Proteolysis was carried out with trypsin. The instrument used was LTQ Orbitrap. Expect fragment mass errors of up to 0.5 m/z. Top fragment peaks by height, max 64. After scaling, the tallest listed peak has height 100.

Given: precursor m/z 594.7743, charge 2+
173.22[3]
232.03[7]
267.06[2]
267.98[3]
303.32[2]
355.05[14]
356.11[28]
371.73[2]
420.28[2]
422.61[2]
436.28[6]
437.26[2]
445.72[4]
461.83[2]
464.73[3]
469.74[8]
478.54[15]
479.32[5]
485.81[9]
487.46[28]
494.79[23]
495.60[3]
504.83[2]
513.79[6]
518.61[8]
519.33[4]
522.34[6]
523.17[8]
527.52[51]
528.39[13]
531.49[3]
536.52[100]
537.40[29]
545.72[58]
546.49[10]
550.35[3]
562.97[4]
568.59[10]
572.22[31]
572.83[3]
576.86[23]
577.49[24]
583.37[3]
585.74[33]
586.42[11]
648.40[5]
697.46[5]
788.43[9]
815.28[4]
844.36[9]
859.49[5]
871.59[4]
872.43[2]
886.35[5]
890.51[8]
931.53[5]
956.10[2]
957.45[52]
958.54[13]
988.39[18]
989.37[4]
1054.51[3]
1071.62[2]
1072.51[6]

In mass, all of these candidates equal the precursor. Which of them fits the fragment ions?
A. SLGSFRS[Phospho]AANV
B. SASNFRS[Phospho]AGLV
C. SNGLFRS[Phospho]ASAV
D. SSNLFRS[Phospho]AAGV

A: SLGSFRS[Phospho]AANV. The number of matched b and y ions is 15 for A, 4 for B, 5 for C and 4 for D.

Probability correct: 0.99
Fragment assignments:
232.03 y2
303.32 y3
697.46 y6
844.36 y7
931.53 y8
988.39 y9
494.79 y9 2+
648.40 b6
815.28 b7
886.35 b8
957.45 b9
1071.62 b10
536.52 b10 2+
356.11 y4-H2O
523.17 y5-H2O
890.51 y9-H3PO4
485.81 y9-H2O 2+
788.43 b8-H3PO4
859.49 b9-H3PO4
1054.51 b10-NH3
487.46 b10-H3PO4 2+
173.22 a2
545.72 precursor-H3PO4 2+
585.74 precursor-H2O 2+
958.54 b9 13C
989.37 y9 13C